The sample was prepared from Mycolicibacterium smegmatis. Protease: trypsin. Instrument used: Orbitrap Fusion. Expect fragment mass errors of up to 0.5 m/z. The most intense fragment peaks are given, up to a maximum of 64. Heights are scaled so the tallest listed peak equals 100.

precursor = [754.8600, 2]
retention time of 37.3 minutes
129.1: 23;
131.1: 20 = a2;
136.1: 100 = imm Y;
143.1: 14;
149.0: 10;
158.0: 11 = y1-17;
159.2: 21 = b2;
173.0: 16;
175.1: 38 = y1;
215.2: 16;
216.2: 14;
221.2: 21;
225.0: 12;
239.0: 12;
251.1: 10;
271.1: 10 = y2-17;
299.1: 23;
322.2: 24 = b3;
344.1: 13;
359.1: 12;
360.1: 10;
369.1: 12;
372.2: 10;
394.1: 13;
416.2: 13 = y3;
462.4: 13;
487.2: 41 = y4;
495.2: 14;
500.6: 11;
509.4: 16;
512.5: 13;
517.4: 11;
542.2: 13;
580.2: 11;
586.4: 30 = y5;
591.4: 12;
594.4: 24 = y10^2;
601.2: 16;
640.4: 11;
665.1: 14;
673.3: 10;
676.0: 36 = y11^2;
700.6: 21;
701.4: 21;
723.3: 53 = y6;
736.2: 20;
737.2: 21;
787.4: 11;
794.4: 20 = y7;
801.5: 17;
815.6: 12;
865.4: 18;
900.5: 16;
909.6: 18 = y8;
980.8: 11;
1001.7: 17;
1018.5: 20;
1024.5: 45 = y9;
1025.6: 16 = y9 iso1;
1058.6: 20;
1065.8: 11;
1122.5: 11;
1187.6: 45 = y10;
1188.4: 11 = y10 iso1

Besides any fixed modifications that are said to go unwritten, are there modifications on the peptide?
None.

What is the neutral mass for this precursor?
1507.705 Da, obtained as 2 × (m/z − 1.00728).

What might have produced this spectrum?
SAYYDDAHVAQLR, very high, 99%